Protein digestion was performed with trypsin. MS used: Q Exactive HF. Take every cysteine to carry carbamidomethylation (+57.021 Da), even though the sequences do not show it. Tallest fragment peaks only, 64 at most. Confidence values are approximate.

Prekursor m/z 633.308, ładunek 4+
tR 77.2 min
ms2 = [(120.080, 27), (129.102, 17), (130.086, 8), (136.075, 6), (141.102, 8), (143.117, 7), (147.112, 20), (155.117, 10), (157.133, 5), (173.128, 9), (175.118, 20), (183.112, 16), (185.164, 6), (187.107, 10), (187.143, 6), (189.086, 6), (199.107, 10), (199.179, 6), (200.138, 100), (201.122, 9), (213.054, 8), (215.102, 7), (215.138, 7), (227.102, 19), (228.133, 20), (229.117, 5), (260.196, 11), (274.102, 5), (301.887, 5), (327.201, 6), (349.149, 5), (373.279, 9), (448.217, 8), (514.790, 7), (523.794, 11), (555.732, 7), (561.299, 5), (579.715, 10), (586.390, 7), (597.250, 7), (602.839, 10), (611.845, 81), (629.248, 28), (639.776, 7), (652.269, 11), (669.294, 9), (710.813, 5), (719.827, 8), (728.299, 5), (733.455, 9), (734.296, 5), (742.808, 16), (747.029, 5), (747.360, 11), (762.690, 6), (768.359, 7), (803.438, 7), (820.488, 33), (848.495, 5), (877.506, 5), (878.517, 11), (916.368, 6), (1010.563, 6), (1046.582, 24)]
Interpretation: NIVDGDHRM[Oxidation]EPGM[Oxidation]PESFNVLIK (prob. 90%)
Modifications: oxidation on M9 and oxidation on M13
Molecular formula: C108H172N30O36S2
Calculated monoisotopic mass: 2529.1992 Da
Observed mass: 2529.203 Da
Residues whose order the peaks leave open: N1-I2, D4-G12, P14-E15, N18-V19
Identified fragments: 200.138 (a2), 820.488 (y7), 120.080 (immonium F), 1046.582 (y9), 147.112 (y1), 228.133 (b2), 227.102 (int EP), 129.102 (y1-H2O), 742.808 (b13 2+), 523.794 (y9 2+), 260.196 (y2), 187.107 (int VD-CO), 199.107 (int EP-CO), 669.294 (b12 2+), 733.455 (y6), 373.279 (y3), 130.086 (y1-NH3), 448.217 (int SFNV), 768.359 (y20 3+), 215.102 (int VD), 514.790 (y9-H2O 2+), 586.390 (y5), 597.250 (b6-NH3), 327.201 (b3), 187.143 (y3 2+), 349.149 (int SFN)